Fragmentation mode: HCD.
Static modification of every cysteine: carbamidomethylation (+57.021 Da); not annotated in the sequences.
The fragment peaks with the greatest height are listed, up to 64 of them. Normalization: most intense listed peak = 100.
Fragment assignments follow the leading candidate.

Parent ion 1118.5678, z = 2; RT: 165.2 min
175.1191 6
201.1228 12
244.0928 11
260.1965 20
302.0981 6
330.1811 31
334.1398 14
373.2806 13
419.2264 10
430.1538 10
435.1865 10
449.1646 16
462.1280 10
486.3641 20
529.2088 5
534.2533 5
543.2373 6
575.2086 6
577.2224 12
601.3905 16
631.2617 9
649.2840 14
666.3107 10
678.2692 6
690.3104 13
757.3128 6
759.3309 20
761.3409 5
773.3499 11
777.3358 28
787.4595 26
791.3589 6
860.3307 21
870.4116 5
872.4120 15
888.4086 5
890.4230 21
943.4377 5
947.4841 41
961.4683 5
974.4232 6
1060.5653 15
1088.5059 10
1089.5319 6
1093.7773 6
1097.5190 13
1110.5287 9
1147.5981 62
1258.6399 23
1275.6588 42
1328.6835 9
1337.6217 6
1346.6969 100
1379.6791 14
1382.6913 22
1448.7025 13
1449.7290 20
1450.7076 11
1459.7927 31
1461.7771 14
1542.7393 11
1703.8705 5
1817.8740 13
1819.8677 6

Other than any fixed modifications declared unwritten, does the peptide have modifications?
No, none to report.

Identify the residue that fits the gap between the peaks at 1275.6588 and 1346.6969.
Difference 71.0381, in line with alanine (A) (residue mass 71.0371).

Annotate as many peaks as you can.
| m/z | ion |
|---|---|
| 260.1965 | y2 +IK |
| 373.2806 | y3 +I |
| 486.3641 | y4 +L |
| 601.3905 | y5 +D |
| 787.4595 | y7 +GE |
| 947.4841 | y8 +C |
| 1060.5653 | y9 +L |
| 1147.5981 | y10 +S |
| 1275.6588 | y11 +Q |
| 1346.6969 | y12 +A |
| 1459.7927 | y13 +I |
| 1817.8740 | y16 +DDQ |
| 201.1228 | b2 +VT |
| 419.2264 | b4 +FA |
| 534.2533 | b5 +D |
| 649.2840 | b6 +D |
| 777.3358 | b7 +Q |
| 890.4230 | b8 +I |
| 961.4683 | b9 +A |
| 1089.5319 | b10 +Q |
| 1258.6399 | y11-17 |
| 1328.6835 | y12-18 |
| 330.1811 | b3-18 |
| 631.2617 | b6-18 |
| 759.3309 | b7-18 |
| 872.4120 | b8-18 |
| 943.4377 | b9-18 |
| 244.0928 | int(DQ) |
| 302.0981 | int(ADD) |
| 334.1398 | int(FAD) |
| 430.1538 | int(ADDQ) |
| 435.1865 | int(TFAD) |
| 449.1646 | int(FADD) |
| 462.1280 | int(CGED) |

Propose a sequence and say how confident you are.
VTFADDQIAQSLCGEDLIIK
Posterior probability: 99%

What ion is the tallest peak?
m/z 1346.6969 is identified as y12, representing the last 12 residues (AQSLCGEDLIIK), charge 1+.